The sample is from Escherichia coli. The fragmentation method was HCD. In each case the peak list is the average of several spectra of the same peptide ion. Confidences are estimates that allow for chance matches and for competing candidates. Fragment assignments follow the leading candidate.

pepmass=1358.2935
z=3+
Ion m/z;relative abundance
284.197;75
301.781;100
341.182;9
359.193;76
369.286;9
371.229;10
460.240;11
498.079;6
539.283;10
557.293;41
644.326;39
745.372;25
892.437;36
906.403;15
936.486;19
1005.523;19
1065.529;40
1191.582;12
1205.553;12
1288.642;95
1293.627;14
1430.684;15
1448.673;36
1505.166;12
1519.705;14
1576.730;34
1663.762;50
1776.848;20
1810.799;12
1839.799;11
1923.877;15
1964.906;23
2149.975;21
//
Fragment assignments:
ion	m/z
y3 +PDK	359.193
y4 +T	460.240
y5 +P	557.293
y6 +S	644.326
y7 +T	745.372
y8 +F	892.437
y9 +I	1005.523
y11 +GE	1191.582
y12 +P	1288.642
y13 +C(+57.02)	1448.673
y14 +A	1519.705
y15 +G	1576.730
y16 +S	1663.762
y17 +L	1776.848
y19 +GM	1964.906
y21 +GQ	2149.975
b3 +VAL	284.197
b11	936.486
b12 +E	1065.529
b14 +PM	1293.627
b15 +H	1430.684
b18 +C(+57.02)GY	1810.799
b19 +I	1923.877
b24^2+	1205.553
y3-H2O	341.182
y5-H2O	539.283
LLSG internal	371.229
ID: VALLSGGGSGHEPMHC(+57.02)GYIGQGMLSGAC(+57.02)PGEIFTSPTPDK, high
PTMs: carbamidomethylation on C16 and carbamidomethylation on C28
Elemental formula: C174H270N48O57S4
Calculated monoisotopic mass: 4071.8587 Da
Explained intensity: 84%
Source protein: PEP-dependent dihydroxyacetone kinase, dihydroxyacetone-binding subunit DhaK (dhaK, P76015)
Taxon: Escherichia coli